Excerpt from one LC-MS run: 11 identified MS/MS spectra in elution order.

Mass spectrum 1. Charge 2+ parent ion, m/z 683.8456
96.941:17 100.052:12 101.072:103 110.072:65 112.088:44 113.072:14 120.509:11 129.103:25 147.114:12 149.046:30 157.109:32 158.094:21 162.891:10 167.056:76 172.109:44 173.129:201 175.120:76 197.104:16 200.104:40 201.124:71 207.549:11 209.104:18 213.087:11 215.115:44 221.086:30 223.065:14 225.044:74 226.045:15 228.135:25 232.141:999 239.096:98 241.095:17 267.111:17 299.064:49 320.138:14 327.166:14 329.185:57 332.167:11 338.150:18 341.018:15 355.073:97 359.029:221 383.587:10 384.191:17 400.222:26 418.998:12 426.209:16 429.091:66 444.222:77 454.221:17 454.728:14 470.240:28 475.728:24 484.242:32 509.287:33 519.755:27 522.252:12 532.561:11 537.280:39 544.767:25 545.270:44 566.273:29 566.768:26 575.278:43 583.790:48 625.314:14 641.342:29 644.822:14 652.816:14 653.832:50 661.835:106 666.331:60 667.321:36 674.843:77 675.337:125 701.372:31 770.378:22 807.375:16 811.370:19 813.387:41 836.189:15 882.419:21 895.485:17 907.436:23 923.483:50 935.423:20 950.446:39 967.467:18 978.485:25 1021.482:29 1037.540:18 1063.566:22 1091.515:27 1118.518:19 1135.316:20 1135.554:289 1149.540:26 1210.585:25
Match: TVQAHETRPDGR, probability 0.99
Peak annotations: 175.120 is y1 | 232.141 is y2 | 444.222 is y4 | 701.372 is y6 | 967.467 is y8 | 484.242 is y8 2+ | 519.755 is y9 2+ | 583.790 is y10 2+ | 201.124 is b2 | 329.185 is b3 | 400.222 is b4 | 537.280 is b5 | 666.331 is b6 | 384.191 is b7 2+ | 923.483 is b8 | 1135.554 is b10 | 157.109 is y1-H2O | 158.094 is y1-NH3 | 215.115 is y2-NH3 | 426.209 is y4-H2O | 813.387 is y7-NH3 | 950.446 is y8-NH3 | 475.728 is y8-NH3 2+ | 1021.482 is y9-NH3 | 1149.540 is y10-NH3 | 575.278 is y10-NH3 2+ | 1118.518 is b10-NH3 | 173.129 is a2 | 509.287 is a5 | 895.485 is a8 | 674.843 is prec-H2O 2+ | 675.337 is prec-NH3 2+ | 172.109 is int. QA-CO | 200.104 is int. QA | 209.104 is int. AH | 213.087 is int. PD | 228.135 is int. VQ | 267.111 is int. HE | 320.138 is int. AHE-H2O | 338.150 is int. AHE | 470.240 is int. TRPD | 101.072 is immonium Q | 110.072 is immonium H | 112.088 is immonium R-NH3

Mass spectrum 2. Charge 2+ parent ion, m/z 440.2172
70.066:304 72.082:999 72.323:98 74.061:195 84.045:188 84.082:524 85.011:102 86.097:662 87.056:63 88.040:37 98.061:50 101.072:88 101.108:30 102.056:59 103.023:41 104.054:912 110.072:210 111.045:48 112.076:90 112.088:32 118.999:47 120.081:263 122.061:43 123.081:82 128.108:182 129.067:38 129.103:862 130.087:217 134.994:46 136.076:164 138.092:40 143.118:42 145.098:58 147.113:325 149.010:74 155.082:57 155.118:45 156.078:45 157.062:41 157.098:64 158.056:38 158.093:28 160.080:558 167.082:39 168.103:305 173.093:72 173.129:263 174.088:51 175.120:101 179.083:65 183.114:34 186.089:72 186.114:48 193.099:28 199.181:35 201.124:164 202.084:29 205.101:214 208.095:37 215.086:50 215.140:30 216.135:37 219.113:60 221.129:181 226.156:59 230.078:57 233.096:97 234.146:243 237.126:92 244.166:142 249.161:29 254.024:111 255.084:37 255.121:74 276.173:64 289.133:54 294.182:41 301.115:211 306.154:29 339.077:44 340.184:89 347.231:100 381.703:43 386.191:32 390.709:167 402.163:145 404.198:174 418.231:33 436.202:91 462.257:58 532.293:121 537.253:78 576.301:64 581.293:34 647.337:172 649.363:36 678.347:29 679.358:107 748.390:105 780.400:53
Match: MTANDISK, probability 0.99
Peak annotations: 147.113 is y1 | 234.146 is y2 | 347.231 is y3 | 462.257 is y4 | 576.301 is y5 | 647.337 is y6 | 748.390 is y7 | 233.096 is b2 | 129.103 is y1-H2O | 130.087 is y1-NH3 | 216.135 is y2-H2O | 215.086 is b2-H2O | 205.101 is a2 | 301.115 is int. AND | 402.163 is int. TAND | 74.061 is immonium T | 84.082 is immonium K-NH3 | 86.097 is immonium L/I | 87.056 is immonium N | 88.040 is immonium D | 101.108 is immonium K | 104.054 is immonium M

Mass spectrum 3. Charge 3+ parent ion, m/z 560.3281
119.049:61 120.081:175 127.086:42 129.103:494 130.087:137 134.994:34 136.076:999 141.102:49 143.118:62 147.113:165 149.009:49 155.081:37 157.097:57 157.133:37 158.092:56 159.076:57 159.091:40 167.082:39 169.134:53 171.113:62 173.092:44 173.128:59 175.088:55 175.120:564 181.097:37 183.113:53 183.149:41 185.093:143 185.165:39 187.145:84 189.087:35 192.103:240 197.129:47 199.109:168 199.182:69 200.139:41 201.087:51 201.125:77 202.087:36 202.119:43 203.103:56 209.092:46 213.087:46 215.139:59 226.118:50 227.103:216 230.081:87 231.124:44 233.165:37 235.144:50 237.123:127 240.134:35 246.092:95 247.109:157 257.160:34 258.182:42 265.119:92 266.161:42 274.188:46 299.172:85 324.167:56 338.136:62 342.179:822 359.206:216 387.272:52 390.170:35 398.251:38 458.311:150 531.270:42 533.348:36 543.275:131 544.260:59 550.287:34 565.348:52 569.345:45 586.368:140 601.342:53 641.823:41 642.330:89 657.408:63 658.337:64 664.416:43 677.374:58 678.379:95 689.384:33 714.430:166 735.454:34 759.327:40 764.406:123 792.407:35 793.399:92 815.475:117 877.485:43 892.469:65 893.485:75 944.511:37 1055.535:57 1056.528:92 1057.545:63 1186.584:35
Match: KHVSIVAETGAQALVR, probability 0.99
Peak annotations: 175.120 is y1 | 274.188 is y2 | 387.272 is y3 | 458.311 is y4 | 586.368 is y5 | 657.408 is y6 | 714.430 is y7 | 815.475 is y8 | 944.511 is y9 | 266.161 is b2 | 565.348 is b5 | 664.416 is b6 | 735.454 is b7 | 158.092 is y1-NH3 | 257.160 is y2-NH3 | 569.345 is y5-NH3

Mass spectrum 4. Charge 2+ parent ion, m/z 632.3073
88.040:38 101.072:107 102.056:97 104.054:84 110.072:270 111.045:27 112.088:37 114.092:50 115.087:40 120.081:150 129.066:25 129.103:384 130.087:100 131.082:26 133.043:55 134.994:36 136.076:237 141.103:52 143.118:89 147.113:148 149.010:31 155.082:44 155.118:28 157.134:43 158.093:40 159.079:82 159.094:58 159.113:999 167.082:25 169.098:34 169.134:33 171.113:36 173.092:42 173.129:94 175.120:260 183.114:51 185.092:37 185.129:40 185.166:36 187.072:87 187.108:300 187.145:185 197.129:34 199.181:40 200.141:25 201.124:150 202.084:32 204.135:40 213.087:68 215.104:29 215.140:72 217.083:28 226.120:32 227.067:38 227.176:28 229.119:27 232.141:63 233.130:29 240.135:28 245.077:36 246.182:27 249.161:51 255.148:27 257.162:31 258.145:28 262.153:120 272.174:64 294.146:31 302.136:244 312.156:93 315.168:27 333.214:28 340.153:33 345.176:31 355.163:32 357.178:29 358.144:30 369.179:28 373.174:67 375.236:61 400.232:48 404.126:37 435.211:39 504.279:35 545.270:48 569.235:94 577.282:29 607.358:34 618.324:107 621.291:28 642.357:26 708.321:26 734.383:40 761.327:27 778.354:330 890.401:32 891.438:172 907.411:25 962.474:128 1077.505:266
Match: SVDALC[+57.0215]NELSR, probability 0.99
Peak annotations: 175.120 is y1 | 262.153 is y2 | 375.236 is y3 | 504.279 is y4 | 618.324 is y5 | 778.354 is y6 | 891.438 is y7 | 962.474 is y8 | 1077.505 is y9 | 187.108 is b2 | 302.136 is b3 | 373.174 is b4 | 158.093 is y1-NH3 | 761.327 is y6-NH3 | 169.098 is b2-H2O | 355.163 is b4-H2O | 159.113 is a2 | 345.176 is a4 | 357.178 is int. NEL | 404.126 is int. C[+57.0215]NE | 88.040 is immonium D | 102.056 is immonium E | 112.088 is immonium R-NH3 | 133.043 is immonium C(cam)

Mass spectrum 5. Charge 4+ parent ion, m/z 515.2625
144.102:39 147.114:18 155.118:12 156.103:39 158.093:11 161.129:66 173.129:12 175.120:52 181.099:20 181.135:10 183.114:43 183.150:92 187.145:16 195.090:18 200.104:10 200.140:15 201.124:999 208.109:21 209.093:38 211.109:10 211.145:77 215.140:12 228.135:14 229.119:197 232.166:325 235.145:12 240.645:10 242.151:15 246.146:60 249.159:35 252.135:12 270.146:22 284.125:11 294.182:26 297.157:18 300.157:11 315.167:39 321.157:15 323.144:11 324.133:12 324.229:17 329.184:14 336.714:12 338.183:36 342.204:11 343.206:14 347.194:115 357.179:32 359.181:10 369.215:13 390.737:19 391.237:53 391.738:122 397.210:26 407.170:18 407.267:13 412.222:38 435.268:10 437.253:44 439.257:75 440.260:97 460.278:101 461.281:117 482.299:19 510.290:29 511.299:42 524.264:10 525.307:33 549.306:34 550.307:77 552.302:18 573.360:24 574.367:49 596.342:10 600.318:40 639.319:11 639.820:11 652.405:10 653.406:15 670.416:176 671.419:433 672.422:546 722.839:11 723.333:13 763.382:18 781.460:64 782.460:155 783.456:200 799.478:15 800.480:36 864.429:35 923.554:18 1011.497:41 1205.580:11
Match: KGEPIAQEGHFTYYVYR, probability 0.90
Peak annotations: 175.120 is y1 | 338.183 is y2 | 437.253 is y3 | 600.318 is y4 | 763.382 is y5 | 864.429 is y6 | 1011.497 is y7 | 1205.580 is y9 | 315.167 is b3 | 412.222 is b4 | 525.307 is b5 | 596.342 is b6 | 524.264 is b10 2+ | 158.093 is y1-NH3 | 321.157 is y2-NH3 | 722.839 is y11-H2O 2+ | 723.333 is y11-NH3 2+ | 297.157 is b3-H2O | 639.319 is b12-H2O 2+ | 639.820 is b12-H2O 2+ isotope

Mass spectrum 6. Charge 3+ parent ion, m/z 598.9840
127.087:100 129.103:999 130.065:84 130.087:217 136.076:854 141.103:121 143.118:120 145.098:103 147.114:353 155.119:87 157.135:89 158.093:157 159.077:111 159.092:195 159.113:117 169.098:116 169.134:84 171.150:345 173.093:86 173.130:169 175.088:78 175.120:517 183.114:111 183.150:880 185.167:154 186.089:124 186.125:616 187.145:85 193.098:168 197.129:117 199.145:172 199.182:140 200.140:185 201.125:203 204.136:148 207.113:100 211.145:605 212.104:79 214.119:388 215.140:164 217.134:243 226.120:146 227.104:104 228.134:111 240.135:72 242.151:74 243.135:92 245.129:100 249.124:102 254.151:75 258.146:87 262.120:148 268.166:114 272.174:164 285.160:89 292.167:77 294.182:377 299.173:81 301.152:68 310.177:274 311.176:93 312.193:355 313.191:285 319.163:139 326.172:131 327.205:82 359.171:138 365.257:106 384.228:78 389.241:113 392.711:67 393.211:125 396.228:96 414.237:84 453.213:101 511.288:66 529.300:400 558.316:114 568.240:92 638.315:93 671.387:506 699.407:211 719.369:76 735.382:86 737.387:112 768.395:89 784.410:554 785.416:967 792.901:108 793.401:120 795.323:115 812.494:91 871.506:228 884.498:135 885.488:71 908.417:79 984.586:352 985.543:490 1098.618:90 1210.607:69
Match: LPFNIESEKVQAEYK, probability 0.99
Peak annotations: 147.114 is y1 | 310.177 is y2 | 638.315 is y5 | 737.387 is y6 | 1210.607 is y10 | 719.369 is y12 2+ | 792.901 is y13 2+ | 211.145 is b2 | 129.103 is y1-H2O | 130.087 is y1-NH3 | 292.167 is y2-H2O | 183.150 is a2 | 136.076 is immonium Y | 793.401 is y13 2+ isotope
Another precursor seems to contribute: VVNALGLPIDGK (2+), giving 199.145 is b2 | 204.136 is y2 | 313.191 is b3 | 319.163 is y3 | 384.228 is b4 | 529.300 is y5 | 699.407 is y7 | 812.494 is y8

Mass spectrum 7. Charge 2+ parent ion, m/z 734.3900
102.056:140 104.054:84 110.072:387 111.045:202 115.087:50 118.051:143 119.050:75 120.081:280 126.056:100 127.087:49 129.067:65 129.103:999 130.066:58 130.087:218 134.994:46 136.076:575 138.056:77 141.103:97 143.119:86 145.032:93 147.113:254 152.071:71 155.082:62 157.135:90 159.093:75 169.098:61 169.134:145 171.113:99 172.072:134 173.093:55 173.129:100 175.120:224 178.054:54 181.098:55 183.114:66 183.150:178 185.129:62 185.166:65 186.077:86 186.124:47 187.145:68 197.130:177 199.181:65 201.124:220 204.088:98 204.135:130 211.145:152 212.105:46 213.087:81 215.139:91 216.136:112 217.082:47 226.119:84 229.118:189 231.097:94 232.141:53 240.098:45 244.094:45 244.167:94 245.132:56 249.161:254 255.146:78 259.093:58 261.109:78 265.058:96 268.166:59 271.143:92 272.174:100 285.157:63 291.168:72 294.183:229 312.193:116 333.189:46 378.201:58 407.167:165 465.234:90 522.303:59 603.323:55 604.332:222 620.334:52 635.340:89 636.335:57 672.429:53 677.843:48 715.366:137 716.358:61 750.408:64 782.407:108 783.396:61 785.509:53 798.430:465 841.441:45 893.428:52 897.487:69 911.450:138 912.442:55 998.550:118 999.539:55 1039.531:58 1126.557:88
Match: IDLSKEFGLSSSGK, probability 0.99
Peak annotations: 147.113 is y1 | 204.135 is y2 | 291.168 is y3 | 378.201 is y4 | 465.234 is y5 | 635.340 is y7 | 782.407 is y8 | 911.450 is y9 | 1039.531 is y10 | 1126.557 is y11 | 620.334 is y12 2+ | 677.843 is y13 2+ | 229.118 is b2 | 129.103 is y1-H2O | 130.087 is y1-NH3 | 186.124 is y2-H2O | 893.428 is y9-H2O | 201.124 is a2 | 102.056 is immonium E | 120.081 is immonium F

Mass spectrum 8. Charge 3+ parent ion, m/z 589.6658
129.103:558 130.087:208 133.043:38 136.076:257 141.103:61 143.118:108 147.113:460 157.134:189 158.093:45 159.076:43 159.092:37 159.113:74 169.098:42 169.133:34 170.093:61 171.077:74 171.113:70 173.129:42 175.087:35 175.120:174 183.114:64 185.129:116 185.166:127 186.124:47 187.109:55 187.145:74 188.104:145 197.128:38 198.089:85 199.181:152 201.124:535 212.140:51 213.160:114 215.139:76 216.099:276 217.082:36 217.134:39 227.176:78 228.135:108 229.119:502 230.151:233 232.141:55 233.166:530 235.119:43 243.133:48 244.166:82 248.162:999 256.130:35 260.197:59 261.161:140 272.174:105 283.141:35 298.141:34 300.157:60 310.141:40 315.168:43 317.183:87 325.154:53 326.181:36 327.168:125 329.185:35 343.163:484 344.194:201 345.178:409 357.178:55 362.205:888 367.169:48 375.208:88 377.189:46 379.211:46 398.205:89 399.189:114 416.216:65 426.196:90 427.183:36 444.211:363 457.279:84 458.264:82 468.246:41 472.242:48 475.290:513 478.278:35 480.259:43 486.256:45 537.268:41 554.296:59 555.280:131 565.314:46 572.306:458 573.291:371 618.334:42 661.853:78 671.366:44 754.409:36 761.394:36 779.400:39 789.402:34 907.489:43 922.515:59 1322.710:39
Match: FIALSGTGLKENEFIK, probability 0.90
Peak annotations: 147.113 is y1 | 260.197 is y2 | 779.400 is y6 | 907.489 is y7 | 618.334 is y11 2+ | 1322.710 is y12 | 661.853 is y12 2+ | 261.161 is b2 | 129.103 is y1-H2O | 130.087 is y1-NH3 | 761.394 is y6-H2O | 233.166 is a2

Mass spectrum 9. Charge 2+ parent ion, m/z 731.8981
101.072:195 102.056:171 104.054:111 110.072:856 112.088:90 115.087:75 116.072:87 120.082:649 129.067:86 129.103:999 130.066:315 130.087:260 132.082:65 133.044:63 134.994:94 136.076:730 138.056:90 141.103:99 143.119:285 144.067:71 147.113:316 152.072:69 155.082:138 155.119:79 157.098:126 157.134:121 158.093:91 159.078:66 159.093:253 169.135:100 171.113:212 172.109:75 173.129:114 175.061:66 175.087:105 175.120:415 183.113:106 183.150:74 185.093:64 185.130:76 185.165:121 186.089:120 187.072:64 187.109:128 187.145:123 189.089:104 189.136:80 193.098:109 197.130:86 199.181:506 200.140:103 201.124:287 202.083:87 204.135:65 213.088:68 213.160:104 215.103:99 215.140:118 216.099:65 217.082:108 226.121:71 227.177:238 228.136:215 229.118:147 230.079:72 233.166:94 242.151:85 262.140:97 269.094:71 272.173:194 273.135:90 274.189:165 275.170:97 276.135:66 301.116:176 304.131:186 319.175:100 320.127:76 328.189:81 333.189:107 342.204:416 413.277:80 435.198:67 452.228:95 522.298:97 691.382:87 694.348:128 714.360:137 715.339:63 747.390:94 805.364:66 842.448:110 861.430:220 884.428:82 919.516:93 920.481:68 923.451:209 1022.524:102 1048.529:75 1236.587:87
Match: ILDVVTQGDFIDK, probability 0.99
Peak annotations: 147.113 is y1 | 262.140 is y2 | 522.298 is y4 | 694.348 is y6 | 923.451 is y8 | 1022.524 is y9 | 227.177 is b2 | 342.204 is b3 | 129.103 is y1-H2O | 130.087 is y1-NH3 | 199.181 is a2 | 301.116 is int. QGD | 320.127 is int. GDF | 328.189 is int. LDV | 101.072 is immonium Q | 120.082 is immonium F

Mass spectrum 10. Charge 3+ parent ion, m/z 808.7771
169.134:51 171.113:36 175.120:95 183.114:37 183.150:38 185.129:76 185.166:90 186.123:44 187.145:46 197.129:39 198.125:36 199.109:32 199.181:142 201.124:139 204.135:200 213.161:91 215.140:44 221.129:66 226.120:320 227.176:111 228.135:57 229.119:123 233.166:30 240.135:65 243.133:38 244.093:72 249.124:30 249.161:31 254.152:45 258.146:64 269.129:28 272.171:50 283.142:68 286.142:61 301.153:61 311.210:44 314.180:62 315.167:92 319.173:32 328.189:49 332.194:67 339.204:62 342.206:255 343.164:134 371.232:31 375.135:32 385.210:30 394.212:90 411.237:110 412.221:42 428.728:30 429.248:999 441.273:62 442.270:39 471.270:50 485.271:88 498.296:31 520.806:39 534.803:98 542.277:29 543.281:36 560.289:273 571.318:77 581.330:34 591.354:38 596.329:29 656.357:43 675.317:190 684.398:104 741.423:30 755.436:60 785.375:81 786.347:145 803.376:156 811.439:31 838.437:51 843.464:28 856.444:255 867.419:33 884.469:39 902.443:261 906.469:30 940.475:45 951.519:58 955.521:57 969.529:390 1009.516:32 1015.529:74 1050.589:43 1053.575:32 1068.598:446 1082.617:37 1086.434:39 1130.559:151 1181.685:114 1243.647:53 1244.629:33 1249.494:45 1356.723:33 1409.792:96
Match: LAEKELGDLVLLDIVQDMPQGK, probability 0.99
Peak annotations: 204.135 is y2 | 332.194 is y3 | 429.248 is y4 | 560.289 is y5 | 675.317 is y6 | 803.376 is y7 | 902.443 is y8 | 1015.529 is y9 | 1130.559 is y10 | 1243.647 is y11 | 1356.723 is y12 | 185.129 is b2 | 442.270 is b4 | 684.398 is b6 | 741.423 is b7 | 856.444 is b8 | 428.728 is b8 2+ | 969.529 is b9 | 485.271 is b9 2+ | 1068.598 is b10 | 534.803 is b10 2+ | 1181.685 is b11 | 1409.792 is b13 | 186.123 is y2-H2O | 315.167 is y3-NH3 | 411.237 is y4-H2O | 412.221 is y4-NH3 | 786.347 is y7-NH3 | 838.437 is b8-H2O | 951.519 is b9-H2O | 1050.589 is b10-H2O | 171.113 is int. LG | 185.166 is int. LV-CO | 198.125 is int. PQ-CO | 199.181 is int. LL-CO | 201.124 is int. DL-CO | 213.161 is int. LV | 215.140 is int. EL-CO | 226.120 is int. PQ | 227.176 is int. LL | 228.135 is int. VQ | 229.119 is int. DL | 240.135 is int. EK-H2O | 243.133 is int. EL | 244.093 is int. QD | 258.146 is int. EK | 283.142 is int. PQG | 286.142 is int. LGD | 328.189 is int. DLV | 342.206 is int. LLD | 343.164 is int. VQD | 371.232 is int. KEL | 375.135 is int. QDM | 385.210 is int. GDLV | 441.273 is int. DLVL

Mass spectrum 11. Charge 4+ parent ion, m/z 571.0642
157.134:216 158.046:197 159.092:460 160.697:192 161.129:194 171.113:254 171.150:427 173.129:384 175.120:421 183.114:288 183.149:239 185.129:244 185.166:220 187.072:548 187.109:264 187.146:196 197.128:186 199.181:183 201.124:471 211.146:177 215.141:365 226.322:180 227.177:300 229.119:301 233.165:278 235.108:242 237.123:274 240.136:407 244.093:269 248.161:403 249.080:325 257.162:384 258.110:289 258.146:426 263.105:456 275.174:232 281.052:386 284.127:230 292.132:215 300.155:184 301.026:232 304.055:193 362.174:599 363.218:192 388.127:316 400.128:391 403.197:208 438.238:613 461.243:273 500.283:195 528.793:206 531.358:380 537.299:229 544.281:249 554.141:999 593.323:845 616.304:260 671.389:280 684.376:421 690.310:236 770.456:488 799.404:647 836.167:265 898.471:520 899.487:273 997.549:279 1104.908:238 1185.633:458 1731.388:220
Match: RKSEAVVTAGGEVVVDFVYQK, probability 0.99
Peak annotations: 275.174 is y2 | 438.238 is y3 | 684.376 is y5 | 799.404 is y6 | 898.471 is y7 | 997.549 is y8 | 671.389 is b6 | 770.456 is b7 | 500.283 is b10 2+ | 528.793 is b11 2+ | 1185.633 is b12 | 593.323 is b12 2+ | 257.162 is y2-H2O | 258.146 is y2-NH3 | 244.093 is int. GGE | 300.155 is int. EAV | 362.174 is int. VDF | 461.243 is int. VVDF

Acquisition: Species in the dataset: Candidatus Kuenenia stuttgartensis and Candidatus Brocadia sapporoensis. The study characterises the surface-layer protein glycosylation of anammox bacteria, mainly Ca. Kuenenia stuttgartiensis, using a new untargeted glycoproteomics approach that bins glycan masses from high-resolution shotgun proteomics data. Enrichment culture biomass and a gel-isolated putative surface-layer protein of Ca. Brocadia sapporoensis were analysed. Bead-beating lysis, TCA precipitation, reduction/alkylation, trypsin digestion, HLB desalting, optional ZIC glycopeptide enrichment or in-gel digestion; nanoLC C18 on Q Exactive Plus, DDA top10 (MS2 17K or 140K resolution). Conditions of this sample: material: enrichment culture biomass. The peptides result from digestion with trypsin. These are HCD spectra.